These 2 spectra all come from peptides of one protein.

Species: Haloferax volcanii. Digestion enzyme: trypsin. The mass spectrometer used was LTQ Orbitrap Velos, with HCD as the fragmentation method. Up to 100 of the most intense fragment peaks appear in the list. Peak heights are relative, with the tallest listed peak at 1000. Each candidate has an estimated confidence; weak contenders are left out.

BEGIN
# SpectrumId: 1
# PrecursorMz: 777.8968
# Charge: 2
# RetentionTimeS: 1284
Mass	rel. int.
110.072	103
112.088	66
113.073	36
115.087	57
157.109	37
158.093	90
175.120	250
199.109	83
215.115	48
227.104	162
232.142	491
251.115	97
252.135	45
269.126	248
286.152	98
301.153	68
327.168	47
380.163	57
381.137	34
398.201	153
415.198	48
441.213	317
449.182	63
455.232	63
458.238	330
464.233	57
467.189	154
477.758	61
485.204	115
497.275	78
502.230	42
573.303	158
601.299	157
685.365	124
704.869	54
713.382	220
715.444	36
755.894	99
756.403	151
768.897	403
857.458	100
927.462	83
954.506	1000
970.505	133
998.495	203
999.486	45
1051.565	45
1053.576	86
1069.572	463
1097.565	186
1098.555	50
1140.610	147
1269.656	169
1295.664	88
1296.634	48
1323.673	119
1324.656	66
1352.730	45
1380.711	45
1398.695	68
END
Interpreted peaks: {"112.088": "immonium R-NH3", "157.109": "y1-H2O", "158.093": "y1-NH3", "175.120": "y1", "199.109": "int. PT", "215.115": "y2-NH3", "227.104": "int. PE", "232.142": "y2", "269.126": "b2-NH3", "286.152": "b2", "301.153": "int. TAGA", "327.168": "int. PTAG", "415.198": "b3", "441.213": "y4-NH3", "455.232": "b9-H2O^2", "458.238": "y4", "464.233": "b9^2", "477.758": "y10^2", "485.204": "b4-NH3", "497.275": "int. PTAGAV", "502.230": "b4", "573.303": "a5", "601.299": "b5", "685.365": "y7", "704.869": "y14-NH3^2", "713.382": "y14^2", "756.403": "y8", "768.897": "p-H2O^2", "857.458": "y9", "927.462": "b9", "954.506": "y10", "970.505": "a10", "998.495": "b10", "1053.576": "y11", "1069.572": "a11", "1097.565": "b11", "1140.610": "y12", "1269.656": "y13", "1295.664": "a13", "1323.673": "b13"}
Best hit: ERESVPTAGAVPEGR (almost certain, 99%)

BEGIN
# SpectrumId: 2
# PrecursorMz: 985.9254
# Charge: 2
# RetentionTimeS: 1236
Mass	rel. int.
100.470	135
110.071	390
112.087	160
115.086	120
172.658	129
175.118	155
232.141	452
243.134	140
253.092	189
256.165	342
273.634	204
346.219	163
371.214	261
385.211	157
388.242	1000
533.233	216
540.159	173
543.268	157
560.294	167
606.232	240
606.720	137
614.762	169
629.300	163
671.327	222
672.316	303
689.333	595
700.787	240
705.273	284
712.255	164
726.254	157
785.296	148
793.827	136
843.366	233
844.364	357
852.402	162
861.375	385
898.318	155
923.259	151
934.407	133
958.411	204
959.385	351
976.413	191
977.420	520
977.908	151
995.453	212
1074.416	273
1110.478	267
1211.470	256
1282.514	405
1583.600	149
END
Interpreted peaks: {"110.071": "immonium H", "112.087": "immonium R-NH3", "115.086": "a2", "175.118": "y1", "232.141": "y2", "243.134": "int. LE", "253.092": "int. HD", "256.165": "b3", "371.214": "y3-NH3", "385.211": "b4", "388.242": "y3", "543.268": "y5-NH3", "560.294": "y5", "606.232": "y11-NH3^2", "614.762": "y11^2", "671.327": "y6-H2O", "672.316": "b7", "689.333": "y6", "700.787": "y13^2", "793.827": "y15^2", "843.366": "y8-H2O", "844.364": "y8-NH3", "861.375": "y8", "958.411": "y9-H2O", "959.385": "y9-NH3", "976.413": "y9", "977.420": "p-NH3^2", "995.453": "b10", "1074.416": "y10-NH3", "1110.478": "b11", "1211.470": "y11-NH3", "1282.514": "b13", "1583.600": "b16"}
Best hit: AALEGETAHDDGDEGDRGR (almost certain, 99%)

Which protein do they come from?
GTP-binding protein (JK351_06720, A0A8T5CPA8).

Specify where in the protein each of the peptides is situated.
AALEGETAHDDGDEGDRGR (232-250), ERESVPTAGAVPEGR (426-440).

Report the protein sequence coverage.
The sequence coverage is 34 of 441 residues, equal to 8%.